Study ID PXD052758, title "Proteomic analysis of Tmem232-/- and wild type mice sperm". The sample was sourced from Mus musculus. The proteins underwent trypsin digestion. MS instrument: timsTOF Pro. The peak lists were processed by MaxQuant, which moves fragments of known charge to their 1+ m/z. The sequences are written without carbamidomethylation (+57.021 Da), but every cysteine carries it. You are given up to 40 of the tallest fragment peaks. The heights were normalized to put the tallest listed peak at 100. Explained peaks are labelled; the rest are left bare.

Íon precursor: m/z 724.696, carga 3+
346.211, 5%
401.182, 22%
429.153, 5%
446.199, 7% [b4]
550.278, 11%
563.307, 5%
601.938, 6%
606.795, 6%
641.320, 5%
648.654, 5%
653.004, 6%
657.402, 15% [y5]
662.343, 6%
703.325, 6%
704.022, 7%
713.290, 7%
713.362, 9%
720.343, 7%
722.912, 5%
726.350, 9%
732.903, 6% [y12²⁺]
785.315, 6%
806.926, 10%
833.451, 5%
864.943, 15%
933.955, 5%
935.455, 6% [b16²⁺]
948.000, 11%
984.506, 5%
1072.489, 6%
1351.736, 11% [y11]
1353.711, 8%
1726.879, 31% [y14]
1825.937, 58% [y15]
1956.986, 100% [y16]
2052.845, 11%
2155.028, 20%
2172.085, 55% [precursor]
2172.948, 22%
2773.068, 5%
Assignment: TNMVDM[Oxidation]ITHLDDLQLIQR
Conf.: 75%
Other candidates: TNM[Oxidation]VDMITHLDDLQLIQR, 10%
Protein's organism: Mus musculus